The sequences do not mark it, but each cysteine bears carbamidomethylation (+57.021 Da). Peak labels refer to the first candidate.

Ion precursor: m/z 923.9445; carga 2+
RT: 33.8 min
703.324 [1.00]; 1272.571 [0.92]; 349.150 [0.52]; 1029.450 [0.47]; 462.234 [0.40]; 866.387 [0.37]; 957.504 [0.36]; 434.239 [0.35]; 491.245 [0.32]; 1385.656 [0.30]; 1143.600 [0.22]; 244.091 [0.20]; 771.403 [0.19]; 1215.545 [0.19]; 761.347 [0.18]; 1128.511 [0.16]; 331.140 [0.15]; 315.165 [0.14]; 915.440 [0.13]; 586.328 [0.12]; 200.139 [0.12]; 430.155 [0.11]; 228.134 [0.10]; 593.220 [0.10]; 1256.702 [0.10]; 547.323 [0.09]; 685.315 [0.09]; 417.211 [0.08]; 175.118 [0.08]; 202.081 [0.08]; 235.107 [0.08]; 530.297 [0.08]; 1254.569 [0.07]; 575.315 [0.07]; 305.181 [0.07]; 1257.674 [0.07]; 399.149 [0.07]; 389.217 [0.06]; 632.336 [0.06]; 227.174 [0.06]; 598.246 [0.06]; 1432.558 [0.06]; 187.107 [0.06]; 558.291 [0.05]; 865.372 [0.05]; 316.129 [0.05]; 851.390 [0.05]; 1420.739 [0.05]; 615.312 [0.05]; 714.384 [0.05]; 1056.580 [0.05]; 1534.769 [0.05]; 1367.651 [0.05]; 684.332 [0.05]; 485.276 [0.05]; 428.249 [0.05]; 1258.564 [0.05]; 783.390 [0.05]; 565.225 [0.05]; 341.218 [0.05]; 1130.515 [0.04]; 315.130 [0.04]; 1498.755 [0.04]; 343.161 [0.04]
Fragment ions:
305.181  y3 +SAK
491.245  y5 +GE
703.324  y7 +PD
866.387  y8 +Y
1029.450  y9 +Y
1128.511  y10 +V
1215.545  y11 +S
1272.571  y12 +G
1385.656  y13 +I
235.107  b2 +FS
349.150  b3 +N
462.234  b4 +L
575.315  b5 +I
632.336  b6 +G
200.139  y2-H2O
685.315  y7-H2O
1254.569  y12-H2O
1367.651  y13-H2O
684.332  y13-H2O²⁺
331.140  b3-H2O
558.291  b5-NH3
615.312  b6-NH3
434.239  a4
547.323  a5
915.440  precursor-NH3²⁺
187.107  internal SV
202.081  internal SN
227.174  internal LI
228.134  internal NL
315.165  internal SNL
341.218  internal NLI
399.149  internal PDGE
428.249  internal SNLI
Match: FSNLIGSVYYPDGESAK, 99%
Theoretical neutral mass: 1845.8785 Da | Precursor mass error: -2.2 ppm | Bonds covered: 11 of 16 | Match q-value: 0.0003 | Neutral mass: 1845.874 Da

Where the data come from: Organism(s): Nicotiana benthamiana. The sample: material: leaf; treatment: vehicle (DMSO). Proteolysis: trypsin. Measured on Q Exactive (HCD).